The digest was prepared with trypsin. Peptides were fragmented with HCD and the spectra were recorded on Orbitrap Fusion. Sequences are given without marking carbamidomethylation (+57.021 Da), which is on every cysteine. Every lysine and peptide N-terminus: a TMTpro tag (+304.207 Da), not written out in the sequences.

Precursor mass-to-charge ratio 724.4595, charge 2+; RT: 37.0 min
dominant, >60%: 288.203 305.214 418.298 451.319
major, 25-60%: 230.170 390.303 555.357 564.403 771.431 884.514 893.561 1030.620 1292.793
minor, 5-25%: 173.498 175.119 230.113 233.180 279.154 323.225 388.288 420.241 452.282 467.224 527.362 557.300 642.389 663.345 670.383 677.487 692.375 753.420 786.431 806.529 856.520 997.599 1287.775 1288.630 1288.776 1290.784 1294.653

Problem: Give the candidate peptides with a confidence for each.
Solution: {"IHSEILK": "99%"}

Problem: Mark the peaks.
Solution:
y1 +K 451.319
y2 +L 564.403
y3 +I 677.487
y4 +E 806.529
y5 +S 893.561
y6 +H 1030.620
b1 +I 418.298
b2 +H 555.357
b3 +S 642.389
b4 +E 771.431
b5 +I 884.514
b6 +L 997.599
b4-18 753.420
a1 390.303
a2 527.362
a5 856.520
internal HSEI 467.224
intact tag 305.214

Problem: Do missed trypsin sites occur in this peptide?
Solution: Count: 0.

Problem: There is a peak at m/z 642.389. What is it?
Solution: m/z 642.389 represents b3, namely the first 3 residues (IHS), charge 1+.

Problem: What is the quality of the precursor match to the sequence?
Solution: Expected m/z 724.4600; deviation -0.8 ppm.

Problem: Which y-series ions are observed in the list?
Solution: y1, y2, y3, y4, y5 and y6.